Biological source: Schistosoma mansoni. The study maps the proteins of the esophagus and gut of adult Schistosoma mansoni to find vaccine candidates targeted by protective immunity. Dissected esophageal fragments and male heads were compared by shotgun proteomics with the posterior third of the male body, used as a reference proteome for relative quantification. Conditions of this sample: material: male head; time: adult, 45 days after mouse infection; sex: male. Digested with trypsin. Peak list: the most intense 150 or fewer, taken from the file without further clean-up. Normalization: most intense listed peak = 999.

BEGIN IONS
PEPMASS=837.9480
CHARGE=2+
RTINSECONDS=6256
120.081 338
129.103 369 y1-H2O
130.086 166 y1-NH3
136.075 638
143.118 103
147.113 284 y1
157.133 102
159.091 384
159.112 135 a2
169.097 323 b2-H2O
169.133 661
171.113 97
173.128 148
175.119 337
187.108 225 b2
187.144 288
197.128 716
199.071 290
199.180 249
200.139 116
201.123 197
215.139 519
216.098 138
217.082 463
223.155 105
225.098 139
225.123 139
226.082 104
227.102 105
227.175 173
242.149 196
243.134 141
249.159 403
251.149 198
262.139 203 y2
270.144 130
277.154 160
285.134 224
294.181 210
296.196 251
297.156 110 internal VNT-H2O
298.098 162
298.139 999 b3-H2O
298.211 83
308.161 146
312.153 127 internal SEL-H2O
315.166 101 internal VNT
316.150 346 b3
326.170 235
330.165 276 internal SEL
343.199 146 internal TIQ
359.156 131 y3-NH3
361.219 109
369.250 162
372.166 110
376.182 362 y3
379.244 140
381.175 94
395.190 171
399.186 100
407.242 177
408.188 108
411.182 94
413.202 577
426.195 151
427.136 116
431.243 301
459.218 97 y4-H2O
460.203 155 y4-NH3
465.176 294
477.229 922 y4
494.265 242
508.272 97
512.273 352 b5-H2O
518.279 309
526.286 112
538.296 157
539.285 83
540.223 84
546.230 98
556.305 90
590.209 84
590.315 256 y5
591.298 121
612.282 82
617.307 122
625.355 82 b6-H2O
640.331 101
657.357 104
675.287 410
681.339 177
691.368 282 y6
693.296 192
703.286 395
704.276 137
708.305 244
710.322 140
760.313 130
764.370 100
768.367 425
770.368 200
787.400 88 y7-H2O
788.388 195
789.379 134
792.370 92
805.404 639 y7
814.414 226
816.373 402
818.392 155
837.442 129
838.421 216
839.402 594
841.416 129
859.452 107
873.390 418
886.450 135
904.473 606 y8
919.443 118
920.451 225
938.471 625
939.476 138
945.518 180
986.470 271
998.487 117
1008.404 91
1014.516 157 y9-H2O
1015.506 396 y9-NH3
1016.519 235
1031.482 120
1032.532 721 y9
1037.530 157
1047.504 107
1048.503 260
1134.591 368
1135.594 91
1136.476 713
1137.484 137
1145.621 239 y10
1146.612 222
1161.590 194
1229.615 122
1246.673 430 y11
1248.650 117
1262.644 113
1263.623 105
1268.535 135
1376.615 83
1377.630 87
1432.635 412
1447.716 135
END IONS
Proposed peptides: {"VSELTIQVNTLTNDK": "very high"}
Modified residues: none
Chemical formula: C71H123N19O27
Theoretical neutral mass: 1673.8836 Da
Mass error: -1.3 ppm
Matched intensity: 28%
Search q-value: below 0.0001
Another precursor seems to contribute: IYEC[Carbamidomethyl]HIGISSSEPVVASYSHFK, charge 3, m/z 837.40; its peaks: 277.154 [b2]; 294.181 [y2]; 431.243 [y3]; 681.339 [y5]; 703.286 [b5]; 768.367 [y6]; 816.373 [b6]; 839.402 [y7]; 873.390 [b7]; 938.471 [y8]; 986.470 [b8]; 1134.591 [y10]; 1376.615 [b12]